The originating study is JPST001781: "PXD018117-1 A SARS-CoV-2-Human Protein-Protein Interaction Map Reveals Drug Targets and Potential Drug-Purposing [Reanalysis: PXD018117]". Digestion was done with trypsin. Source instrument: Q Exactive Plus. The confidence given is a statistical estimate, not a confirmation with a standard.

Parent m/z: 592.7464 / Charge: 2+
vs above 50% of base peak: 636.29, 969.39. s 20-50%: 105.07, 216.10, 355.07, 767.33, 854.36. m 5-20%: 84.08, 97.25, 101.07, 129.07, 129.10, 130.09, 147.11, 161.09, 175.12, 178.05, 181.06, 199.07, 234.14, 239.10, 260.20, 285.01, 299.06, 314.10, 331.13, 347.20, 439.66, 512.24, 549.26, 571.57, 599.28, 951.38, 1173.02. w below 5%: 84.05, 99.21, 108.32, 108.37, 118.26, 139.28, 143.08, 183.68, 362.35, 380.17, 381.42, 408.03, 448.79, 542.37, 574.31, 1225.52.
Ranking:
1) SQDSMSSDTAR | almost certain
Intensity explained: 53%
Precursor neutral mass: 1183.478 Da
Labelled peaks: imm. Q-NH3 = 84.05; imm. Q = 101.07; y1 = 175.12; b2-NH3 = 199.07; b2 = 216.10; b3-NH3 = 314.10; b3 = 331.13; y3 = 347.20; y5 = 549.26; y6 = 636.29; y7 = 767.33; y8 = 854.36; y9-H2O = 951.38; y9 = 969.39